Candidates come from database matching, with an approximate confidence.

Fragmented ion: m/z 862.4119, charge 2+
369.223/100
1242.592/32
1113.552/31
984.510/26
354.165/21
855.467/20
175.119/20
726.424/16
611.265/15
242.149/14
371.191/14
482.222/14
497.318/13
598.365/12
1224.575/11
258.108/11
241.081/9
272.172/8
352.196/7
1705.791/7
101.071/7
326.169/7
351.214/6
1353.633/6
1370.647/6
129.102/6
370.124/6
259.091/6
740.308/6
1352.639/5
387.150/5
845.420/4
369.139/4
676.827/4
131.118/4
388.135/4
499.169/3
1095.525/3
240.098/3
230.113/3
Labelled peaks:
| m/z | ion |
|---|---|
| 175.12 | y1 |
| 272.17 | y2 |
| 369.22 | y3 |
| 497.32 | y4 |
| 598.37 | y5 |
| 726.42 | y6 |
| 855.47 | y7 |
| 984.51 | y8 |
| 1113.55 | y9 |
| 1242.59 | y10 |
| 1370.65 | y11 |
| 241.08 | b2 |
| 354.17 | b3 |
| 482.22 | b4 |
| 611.27 | b5 |
| 740.31 | b6 |
| 351.21 | y3-18 |
| 352.20 | y3-17 |
| 1224.58 | y10-18 |
| 1352.64 | y11-18 |
| 1353.63 | y11-17 |
| 676.83 | y11-18^2 |
| 326.17 | a3 |
| 230.11 | internal QT |
| 240.10 | internal QE-18 |
| 242.15 | internal LQ |
| 258.11 | internal QE |
| 259.09 | internal EE |
| 369.14 | internal QEE-18 |
| 370.12 | internal EEE-18 |
| 371.19 | internal ELQ |
| 387.15 | internal QEE |
| 388.14 | internal EEE |
| 101.07 | immonium Q |
Rank 1: (pyro)-QELQEEEEQTKPPR - 99%
Mods: cyclisation to pyroglutamate on the N-terminus | Calculated monoisotopic mass: 1722.8061 Da | Explained intensity: 94% | Bonds covered: 12 of 13 | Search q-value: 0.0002

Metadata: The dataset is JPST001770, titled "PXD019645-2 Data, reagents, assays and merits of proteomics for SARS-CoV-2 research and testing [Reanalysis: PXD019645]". Proteolytic enzyme: trypsin. Acquisition instrument: Orbitrap Fusion Lumos.